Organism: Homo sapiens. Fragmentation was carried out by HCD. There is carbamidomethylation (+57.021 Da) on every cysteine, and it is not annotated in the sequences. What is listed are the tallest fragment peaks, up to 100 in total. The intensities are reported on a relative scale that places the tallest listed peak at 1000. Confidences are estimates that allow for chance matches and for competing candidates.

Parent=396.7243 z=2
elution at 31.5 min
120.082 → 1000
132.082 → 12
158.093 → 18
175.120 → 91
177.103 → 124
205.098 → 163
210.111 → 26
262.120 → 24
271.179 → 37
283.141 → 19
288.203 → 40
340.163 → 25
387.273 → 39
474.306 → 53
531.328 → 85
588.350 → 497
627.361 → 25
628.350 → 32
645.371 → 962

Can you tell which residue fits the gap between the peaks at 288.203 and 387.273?
Between the peaks lies a gap of 99.070, matching valine (V), for which the residue mass is 99.068.

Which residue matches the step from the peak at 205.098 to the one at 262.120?
Difference 57.022, in line with glycine (G) (residue mass 57.021).

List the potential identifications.
- FGGGSVLR, near certain

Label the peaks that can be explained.
120.08 [F immonium]; 158.09 [y1-NH3]; 175.12 [y1]; 177.10 [a2]; 205.10 [b2]; 262.12 [b3]; 271.18 [y2-NH3]; 288.20 [y2]; 387.27 [y3]; 474.31 [y4]; 531.33 [y5]; 588.35 [y6]; 627.36 [y7-H2O]; 628.35 [y7-NH3]; 645.37 [y7]

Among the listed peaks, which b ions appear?
b2 and b3.

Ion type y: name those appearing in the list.
y1, y2, y3, y4, y5, y6 and y7.

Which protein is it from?
N-acetylglutamate synthase, mitochondrial (NAGS, Q8N159), residues 218 to 225.